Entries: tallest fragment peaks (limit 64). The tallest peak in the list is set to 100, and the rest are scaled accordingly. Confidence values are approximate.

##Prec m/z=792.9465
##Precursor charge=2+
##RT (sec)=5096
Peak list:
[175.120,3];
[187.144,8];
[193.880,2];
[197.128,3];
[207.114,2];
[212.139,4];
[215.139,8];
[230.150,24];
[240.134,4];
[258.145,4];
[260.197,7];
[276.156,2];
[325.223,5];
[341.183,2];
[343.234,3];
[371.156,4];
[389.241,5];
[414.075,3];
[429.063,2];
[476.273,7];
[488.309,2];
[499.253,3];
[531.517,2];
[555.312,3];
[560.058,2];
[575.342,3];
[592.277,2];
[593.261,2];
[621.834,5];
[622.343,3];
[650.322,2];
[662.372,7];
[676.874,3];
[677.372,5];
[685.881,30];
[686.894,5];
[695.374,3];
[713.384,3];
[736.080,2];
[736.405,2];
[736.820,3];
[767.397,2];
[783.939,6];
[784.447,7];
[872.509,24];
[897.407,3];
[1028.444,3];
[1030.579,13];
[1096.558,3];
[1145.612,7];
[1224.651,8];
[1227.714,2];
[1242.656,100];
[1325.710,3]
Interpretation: LTKPDGTPISVSELK (confidence 99%)
Monoisotopic mass: 1583.8770 Da
Precursor error: +0.9 ppm
Backbone bonds with an ion: 11 of 14
Protein: 3-dehydroquinate synthase homolog (aq_1922, O67751)
Observed mass: 1583.878 Da
Residues the ladder does not order: G6-T7, P8-I9, L14-K15
Peak labels: 1242.66 y12+; 685.88 y13++; 872.51 y8+; 230.15 internal-TK; 1030.58 y10+; 187.14 a2+; 215.14 b2+; 1224.65 y12-H2O+; 260.20 y2+; 1145.61 y11+; 662.37 y6+; 476.27 y4+; 784.45 p-H2O++ M+1; 783.94 p-H2O++; 389.24 y3+; 325.22 b3-H2O+; 677.37 y13-NH3++; 621.83 y12++; 371.16 internal-PDGT; 212.14 internal-TK-H2O; 713.38 b7+; 555.31 b5+; 575.34 y5+; 676.87 y13-H2O++; 343.23 b3+; 695.37 b7-H2O+; 197.13 b2-H2O+; 341.18 internal-KPD; 736.41 y14++

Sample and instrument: Sample species: Aquifex aeolicus. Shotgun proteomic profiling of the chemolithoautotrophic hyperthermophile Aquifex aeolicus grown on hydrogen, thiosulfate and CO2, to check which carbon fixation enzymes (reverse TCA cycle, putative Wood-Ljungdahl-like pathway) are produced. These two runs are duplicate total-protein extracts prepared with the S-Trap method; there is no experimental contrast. Experimental condition: strain: VF5; material: cells; medium: SME mineral medium with thiosulfate under H2/CO2; time: late exponential phase; extract: total protein extract (5% SDS), S-Trap digestion. The digest was prepared with trypsin. Which instrument and fragmentation? Q Exactive and HCD.